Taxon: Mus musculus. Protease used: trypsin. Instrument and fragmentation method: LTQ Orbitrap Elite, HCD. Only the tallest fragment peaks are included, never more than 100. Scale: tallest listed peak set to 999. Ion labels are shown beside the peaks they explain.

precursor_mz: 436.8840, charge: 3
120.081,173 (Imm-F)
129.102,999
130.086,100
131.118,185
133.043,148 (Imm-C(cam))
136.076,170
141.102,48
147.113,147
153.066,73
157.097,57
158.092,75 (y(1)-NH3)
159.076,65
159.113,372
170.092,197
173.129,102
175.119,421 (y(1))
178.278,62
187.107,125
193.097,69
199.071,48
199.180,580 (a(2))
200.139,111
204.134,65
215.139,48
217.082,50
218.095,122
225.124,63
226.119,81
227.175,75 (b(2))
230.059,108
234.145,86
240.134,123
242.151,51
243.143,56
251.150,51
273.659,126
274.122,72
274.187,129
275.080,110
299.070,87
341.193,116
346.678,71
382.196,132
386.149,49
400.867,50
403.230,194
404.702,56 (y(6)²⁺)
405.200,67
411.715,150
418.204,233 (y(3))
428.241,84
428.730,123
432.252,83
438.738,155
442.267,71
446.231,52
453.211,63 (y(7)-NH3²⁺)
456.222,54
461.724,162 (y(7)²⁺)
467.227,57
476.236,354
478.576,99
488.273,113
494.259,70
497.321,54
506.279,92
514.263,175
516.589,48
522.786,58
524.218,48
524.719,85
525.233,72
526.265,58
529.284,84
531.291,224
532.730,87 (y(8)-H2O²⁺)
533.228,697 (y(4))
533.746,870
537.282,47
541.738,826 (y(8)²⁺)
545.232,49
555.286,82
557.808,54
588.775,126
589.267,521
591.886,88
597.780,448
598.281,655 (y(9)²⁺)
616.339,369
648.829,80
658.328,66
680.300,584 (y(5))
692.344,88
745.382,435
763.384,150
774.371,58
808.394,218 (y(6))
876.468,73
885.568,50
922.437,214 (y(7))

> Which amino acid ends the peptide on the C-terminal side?
Arginine, i.e. R.

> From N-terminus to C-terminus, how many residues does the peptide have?
The peptide has 10 residues.

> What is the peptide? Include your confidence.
{"IIC[+57.0215]NKFDNER": 0.99}